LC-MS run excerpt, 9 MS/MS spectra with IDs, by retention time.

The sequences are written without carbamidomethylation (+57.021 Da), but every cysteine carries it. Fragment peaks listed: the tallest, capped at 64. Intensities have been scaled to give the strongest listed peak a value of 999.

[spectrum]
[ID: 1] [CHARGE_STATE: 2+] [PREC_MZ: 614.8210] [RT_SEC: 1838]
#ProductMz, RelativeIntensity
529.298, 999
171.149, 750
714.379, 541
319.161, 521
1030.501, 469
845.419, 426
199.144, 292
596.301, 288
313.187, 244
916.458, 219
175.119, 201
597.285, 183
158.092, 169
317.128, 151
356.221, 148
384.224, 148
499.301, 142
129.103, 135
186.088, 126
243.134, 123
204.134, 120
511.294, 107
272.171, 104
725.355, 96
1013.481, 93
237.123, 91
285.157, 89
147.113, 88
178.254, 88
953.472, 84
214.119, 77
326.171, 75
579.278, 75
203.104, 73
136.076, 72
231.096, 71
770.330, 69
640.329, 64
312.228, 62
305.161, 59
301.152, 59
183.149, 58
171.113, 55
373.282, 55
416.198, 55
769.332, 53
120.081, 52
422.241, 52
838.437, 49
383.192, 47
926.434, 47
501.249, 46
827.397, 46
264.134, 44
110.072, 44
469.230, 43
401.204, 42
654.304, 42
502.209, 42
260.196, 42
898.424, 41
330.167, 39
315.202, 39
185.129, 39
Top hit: VVNAMGQPIDGK
Chance of being right: 99%
Residues the ladder does not order: G6-Q7, P8-I9
Peak labels: 129.103 = y1-H2O | 147.113 = y1 | 158.092 = internal-NA-CO | 171.149 = a2 | 186.088 = internal-NA | 199.144 = b2 | 204.134 = y2 | 214.119 = internal-VN | 285.157 = internal-VNA | 301.152 = y3-H2O | 313.187 = b3 | 317.128 = internal-NAM | 319.161 = y3 | 326.171 = internal-PID | 383.192 = internal-PIDG | 384.224 = b4 | 416.198 = internal-VNAM | 511.294 = y5-H2O | 529.298 = y5 | 640.329 = y6-NH3 | 714.379 = y7 | 845.419 = y8 | 916.458 = y9 | 1013.481 = y10-NH3 | 1030.501 = y10

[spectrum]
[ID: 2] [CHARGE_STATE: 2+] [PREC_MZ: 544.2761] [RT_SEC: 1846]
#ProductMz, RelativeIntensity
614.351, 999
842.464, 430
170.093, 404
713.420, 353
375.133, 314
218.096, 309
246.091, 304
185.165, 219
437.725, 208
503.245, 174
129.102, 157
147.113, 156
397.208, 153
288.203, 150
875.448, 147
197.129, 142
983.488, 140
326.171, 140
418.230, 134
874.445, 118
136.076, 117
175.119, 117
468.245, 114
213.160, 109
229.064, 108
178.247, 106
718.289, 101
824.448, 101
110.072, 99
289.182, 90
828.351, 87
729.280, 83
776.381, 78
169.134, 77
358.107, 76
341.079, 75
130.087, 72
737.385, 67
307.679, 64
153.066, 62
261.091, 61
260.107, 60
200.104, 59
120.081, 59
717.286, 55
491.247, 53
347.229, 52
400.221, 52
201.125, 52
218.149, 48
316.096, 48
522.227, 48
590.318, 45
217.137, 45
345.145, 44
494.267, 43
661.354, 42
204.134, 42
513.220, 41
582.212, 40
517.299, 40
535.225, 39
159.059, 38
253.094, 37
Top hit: NMEVPVEAAK
Chance of being right: 99%
Residues the ladder does not order: N1-M2, E7-A8
Peak labels: 129.102 = y1-H2O | 130.087 = y1-NH3 | 147.113 = y1 | 169.134 = internal-VP-CO | 197.129 = internal-VP | 201.125 = y2-NH3 | 218.096 = a2 | 218.149 = y2 | 229.064 = b2-NH3 | 246.091 = b2 | 261.091 = internal-ME | 307.679 = y6++ | 326.171 = internal-EVP | 358.107 = b3-NH3 | 375.133 = b3 | 397.208 = internal-PVEA | 400.221 = y4-H2O | 418.230 = y4 | 468.245 = internal-PVEAA | 517.299 = y5 | 614.351 = y6 | 713.420 = y7 | 824.448 = y8-H2O | 842.464 = y8

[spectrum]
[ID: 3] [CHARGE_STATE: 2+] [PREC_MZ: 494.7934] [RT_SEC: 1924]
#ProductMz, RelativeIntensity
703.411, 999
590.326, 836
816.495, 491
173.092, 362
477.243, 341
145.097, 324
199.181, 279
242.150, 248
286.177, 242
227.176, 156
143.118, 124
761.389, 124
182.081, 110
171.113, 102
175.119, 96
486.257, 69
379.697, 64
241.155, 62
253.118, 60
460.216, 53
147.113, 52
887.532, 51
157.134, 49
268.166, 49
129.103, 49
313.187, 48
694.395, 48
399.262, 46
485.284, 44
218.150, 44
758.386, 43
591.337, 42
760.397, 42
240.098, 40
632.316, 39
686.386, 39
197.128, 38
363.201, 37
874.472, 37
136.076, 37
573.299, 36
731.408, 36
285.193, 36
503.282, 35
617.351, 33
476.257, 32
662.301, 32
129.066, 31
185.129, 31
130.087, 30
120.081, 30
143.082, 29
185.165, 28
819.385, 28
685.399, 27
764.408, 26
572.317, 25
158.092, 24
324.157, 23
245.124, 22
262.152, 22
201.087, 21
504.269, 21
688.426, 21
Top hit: TAILINTSR
Chance of being right: 99%
Residues the ladder does not order: none
Peak labels: 145.097 = a2 | 157.134 = internal-AI-CO | 158.092 = y1-NH3 | 173.092 = b2 | 175.119 = y1 | 185.129 = internal-AI | 199.181 = internal-IL-CO | 227.176 = internal-IL | 245.124 = y2-NH3 | 262.152 = y2 | 268.166 = b3-H2O | 286.177 = b3 | 363.201 = y3 | 399.262 = b4 | 460.216 = y4-NH3 | 477.243 = y4 | 572.317 = y5-H2O | 573.299 = y5-NH3 | 590.326 = y5 | 685.399 = y6-H2O | 686.386 = y6-NH3 | 703.411 = y6 | 816.495 = y7 | 887.532 = y8

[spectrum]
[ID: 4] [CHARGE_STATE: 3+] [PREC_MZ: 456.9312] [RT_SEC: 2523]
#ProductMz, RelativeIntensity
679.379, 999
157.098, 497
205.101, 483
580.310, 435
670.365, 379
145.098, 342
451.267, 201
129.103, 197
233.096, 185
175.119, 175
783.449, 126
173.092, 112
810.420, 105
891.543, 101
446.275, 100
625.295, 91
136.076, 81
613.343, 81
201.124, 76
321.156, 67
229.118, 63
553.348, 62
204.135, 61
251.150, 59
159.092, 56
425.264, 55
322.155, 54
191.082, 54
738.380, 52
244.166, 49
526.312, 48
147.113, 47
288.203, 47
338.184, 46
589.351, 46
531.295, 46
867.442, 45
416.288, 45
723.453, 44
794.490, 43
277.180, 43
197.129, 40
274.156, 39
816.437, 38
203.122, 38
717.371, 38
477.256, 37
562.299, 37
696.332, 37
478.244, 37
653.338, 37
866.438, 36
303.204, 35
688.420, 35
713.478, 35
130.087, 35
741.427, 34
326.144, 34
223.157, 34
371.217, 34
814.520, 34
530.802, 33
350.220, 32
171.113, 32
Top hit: KYWPAAVHLVGK
Chance of being right: 90%
Residues the ladder does not order: K1-W3
Peak labels: 129.103 = y1-H2O | 130.087 = y1-NH3 | 136.076 = Y immonium | 147.113 = y1 | 159.092 = W immonium | 204.135 = y2 | 274.156 = b2-H2O | 277.180 = y5++ | 303.204 = y3 | 416.288 = y4 | 446.275 = y9++ | 477.256 = b8++ | 478.244 = b3 | 530.802 = y10-NH3++ | 553.348 = y5 | 717.371 = b6 | 723.453 = y7 | 794.490 = y8 | 816.437 = b7 | 891.543 = y9
Apparently also in the isolation window: TMVELYR (2+, m/z 456.24): 175.119 = y1 | 233.096 = b2 | 338.184 = y2 | 451.267 = y3 | 580.310 = y4 | 679.379 = y5 | 810.420 = y6

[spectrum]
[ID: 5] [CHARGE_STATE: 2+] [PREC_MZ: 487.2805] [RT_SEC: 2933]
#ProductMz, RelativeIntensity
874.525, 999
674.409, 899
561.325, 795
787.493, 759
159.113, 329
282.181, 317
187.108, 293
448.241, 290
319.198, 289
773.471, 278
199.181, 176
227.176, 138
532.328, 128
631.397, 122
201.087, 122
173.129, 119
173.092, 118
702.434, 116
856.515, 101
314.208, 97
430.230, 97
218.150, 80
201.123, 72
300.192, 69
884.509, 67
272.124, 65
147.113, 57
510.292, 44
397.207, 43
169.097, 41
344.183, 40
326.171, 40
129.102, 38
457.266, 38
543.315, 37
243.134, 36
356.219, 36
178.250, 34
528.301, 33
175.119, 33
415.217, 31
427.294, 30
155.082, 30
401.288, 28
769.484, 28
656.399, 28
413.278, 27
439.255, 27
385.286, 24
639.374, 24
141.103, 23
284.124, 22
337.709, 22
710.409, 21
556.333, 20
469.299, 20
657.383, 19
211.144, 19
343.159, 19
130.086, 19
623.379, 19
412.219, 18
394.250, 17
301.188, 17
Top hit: AEAAVMILR
Chance of being right: 90%
Residues the ladder does not order: A1-E2
Peak labels: 173.092 = a2 | 175.119 = y1 | 201.087 = b2 | 272.124 = b3 | 343.159 = b4 | 401.288 = y3 | 532.328 = y4 | 631.397 = y5 | 702.434 = y6 | 773.471 = y7 | 884.509 = y8-H2O
Apparently also in the isolation window: VSLLIETAK (2+, m/z 487.30): 147.113 = y1 | 187.108 = b2 | 218.150 = y2 | 300.192 = b3 | 319.198 = y3 | 413.278 = b4 | 448.241 = y4 | 561.325 = y5 | 674.409 = y6 | 787.493 = y7 | 874.525 = y8

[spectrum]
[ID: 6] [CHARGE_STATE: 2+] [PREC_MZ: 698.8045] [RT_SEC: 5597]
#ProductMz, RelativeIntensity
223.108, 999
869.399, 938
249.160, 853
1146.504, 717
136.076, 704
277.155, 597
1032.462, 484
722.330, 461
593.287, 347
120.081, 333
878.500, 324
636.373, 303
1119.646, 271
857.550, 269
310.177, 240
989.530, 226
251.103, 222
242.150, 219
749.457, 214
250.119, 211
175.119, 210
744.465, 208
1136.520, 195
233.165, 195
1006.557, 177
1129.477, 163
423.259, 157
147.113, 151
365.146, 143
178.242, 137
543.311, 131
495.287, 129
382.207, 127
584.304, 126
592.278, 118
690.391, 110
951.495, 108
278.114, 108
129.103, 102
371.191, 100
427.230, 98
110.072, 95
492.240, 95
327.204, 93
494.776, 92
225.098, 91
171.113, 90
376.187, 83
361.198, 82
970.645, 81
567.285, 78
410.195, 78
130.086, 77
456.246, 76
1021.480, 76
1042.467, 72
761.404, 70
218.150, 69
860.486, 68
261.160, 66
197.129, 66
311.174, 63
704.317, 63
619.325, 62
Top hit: SYNYFETMWR
Chance of being right: 99%
Residues the ladder does not order: S1-Y2
Peak labels: 120.081 = F immonium | 136.076 = Y immonium | 175.119 = y1 | 223.108 = a2 | 250.119 = internal-YN-CO | 251.103 = b2 | 278.114 = internal-YN | 361.198 = y2 | 365.146 = b3 | 492.240 = y3 | 593.287 = y4 | 704.317 = y5-H2O | 722.330 = y5 | 869.399 = y6 | 1032.462 = y7 | 1129.477 = y8-NH3 | 1146.504 = y8
Apparently also in the isolation window: LGANAILGVSLAVAK (2+, m/z 698.93): 147.113 = y1 | 171.113 = b2 | 218.150 = y2 | 242.150 = b3 | 427.230 = b5 | 744.465 = y8 | 857.550 = y9

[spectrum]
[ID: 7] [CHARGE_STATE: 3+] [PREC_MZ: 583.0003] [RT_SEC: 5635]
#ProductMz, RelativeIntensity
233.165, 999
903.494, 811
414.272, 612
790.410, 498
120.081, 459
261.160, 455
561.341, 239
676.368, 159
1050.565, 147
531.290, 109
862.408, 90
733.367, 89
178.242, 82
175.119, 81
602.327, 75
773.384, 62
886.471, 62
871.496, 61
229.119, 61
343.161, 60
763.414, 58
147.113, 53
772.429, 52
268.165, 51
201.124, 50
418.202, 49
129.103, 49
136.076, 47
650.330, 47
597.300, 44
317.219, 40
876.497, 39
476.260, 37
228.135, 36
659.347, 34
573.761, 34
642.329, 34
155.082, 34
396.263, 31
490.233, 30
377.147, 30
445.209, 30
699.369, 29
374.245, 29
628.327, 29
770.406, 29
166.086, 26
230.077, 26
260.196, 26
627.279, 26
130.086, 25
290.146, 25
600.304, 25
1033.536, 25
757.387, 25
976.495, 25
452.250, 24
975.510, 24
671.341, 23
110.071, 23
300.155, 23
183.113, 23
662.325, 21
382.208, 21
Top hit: HGLDVQLIVIQGLGER
Chance of being right: 90%
Residues the ladder does not order: H1-Q6, G12-E15
Peak labels: 110.071 = H immonium | 175.119 = y1 | 382.208 = b7++ | 531.290 = y5 | 642.329 = y6-NH3 | 650.330 = b6 | 659.347 = y6 | 763.414 = b7 | 772.429 = y7 | 871.496 = y8 | 876.497 = b8
Apparently also in the isolation window: LFLNDFPGLK (2+, m/z 582.33): 147.113 = y1 | 260.196 = y2 | 261.160 = b2 | 317.219 = y3 | 374.245 = b3 | 414.272 = y4 | 561.341 = y5 | 676.368 = y6 | 790.410 = y7 | 903.494 = y8 | 1050.565 = y9

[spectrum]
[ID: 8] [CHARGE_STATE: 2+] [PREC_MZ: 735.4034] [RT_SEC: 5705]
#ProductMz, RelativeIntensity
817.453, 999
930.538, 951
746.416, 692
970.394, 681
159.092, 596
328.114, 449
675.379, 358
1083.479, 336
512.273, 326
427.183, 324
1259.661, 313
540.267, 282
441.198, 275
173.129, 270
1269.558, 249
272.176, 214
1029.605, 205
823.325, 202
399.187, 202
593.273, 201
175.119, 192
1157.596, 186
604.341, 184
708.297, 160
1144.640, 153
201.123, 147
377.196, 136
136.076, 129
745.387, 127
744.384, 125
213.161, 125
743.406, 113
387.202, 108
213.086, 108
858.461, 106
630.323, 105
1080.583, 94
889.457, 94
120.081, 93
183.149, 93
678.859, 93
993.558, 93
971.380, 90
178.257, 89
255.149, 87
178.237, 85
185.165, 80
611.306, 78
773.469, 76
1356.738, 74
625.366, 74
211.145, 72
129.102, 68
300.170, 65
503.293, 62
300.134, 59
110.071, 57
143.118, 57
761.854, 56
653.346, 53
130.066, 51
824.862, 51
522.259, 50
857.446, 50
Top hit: LPDDVLAAATSLAGR
Chance of being right: 95%
Residues the ladder does not order: S11-G14
Peak labels: 175.119 = y1 | 183.149 = a2 | 185.165 = internal-VL-CO | 211.145 = b2 | 213.086 = internal-PD | 213.161 = internal-VL | 328.114 = internal-PDD | 427.183 = internal-PDDV | 441.198 = b4 | 503.293 = y5 | 512.273 = a5 | 522.259 = b5-H2O | 540.267 = b5 | 604.341 = y6 | 611.306 = internal-PDDVLA | 653.346 = b6 | 675.379 = y7 | 678.859 = y14++ | 746.416 = y8 | 817.453 = y9 | 930.538 = y10 | 1029.605 = y11 | 1144.640 = y12 | 1259.661 = y13
Apparently also in the isolation window: TVWLFDDTDMAR (2+, m/z 735.34): 201.123 = b2 | 377.196 = y3 | 387.202 = b3 | 593.273 = y5 | 708.297 = y6 | 823.325 = y7 | 970.394 = y8 | 1083.479 = y9 | 1269.558 = y10

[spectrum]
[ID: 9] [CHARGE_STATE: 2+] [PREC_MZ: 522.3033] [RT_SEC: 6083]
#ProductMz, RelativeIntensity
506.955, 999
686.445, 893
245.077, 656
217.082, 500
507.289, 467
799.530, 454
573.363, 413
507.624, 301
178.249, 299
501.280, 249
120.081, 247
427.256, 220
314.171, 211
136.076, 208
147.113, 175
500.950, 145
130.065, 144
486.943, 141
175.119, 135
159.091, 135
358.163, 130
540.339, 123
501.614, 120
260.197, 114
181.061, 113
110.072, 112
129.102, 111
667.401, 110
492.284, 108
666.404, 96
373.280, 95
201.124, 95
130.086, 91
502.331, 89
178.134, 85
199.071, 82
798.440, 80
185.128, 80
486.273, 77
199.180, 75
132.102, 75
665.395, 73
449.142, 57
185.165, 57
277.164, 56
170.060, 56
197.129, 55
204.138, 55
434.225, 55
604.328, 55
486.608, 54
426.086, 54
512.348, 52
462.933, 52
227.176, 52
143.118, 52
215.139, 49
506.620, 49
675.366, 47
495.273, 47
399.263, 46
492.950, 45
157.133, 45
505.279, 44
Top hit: DEILAELLK
Chance of being right: 99%
Residues the ladder does not order: D1-E2, A5-E6
Peak labels: 129.102 = y1-H2O | 130.086 = y1-NH3 | 147.113 = y1 | 217.082 = a2 | 245.077 = b2 | 260.197 = y2 | 314.171 = internal-LAE | 358.163 = b3 | 373.280 = y3 | 427.256 = internal-EILA | 573.363 = y5 | 686.445 = y6 | 799.530 = y7

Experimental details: The biological material was derived from Moorella thermoacetica ATCC 39073. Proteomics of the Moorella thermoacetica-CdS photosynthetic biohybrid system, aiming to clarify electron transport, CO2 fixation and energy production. Conditions of this sample: strain: ATCC 39073. Protease used: trypsin. Note that the data were acquired on Orbitrap Fusion Lumos with HCD fragmentation.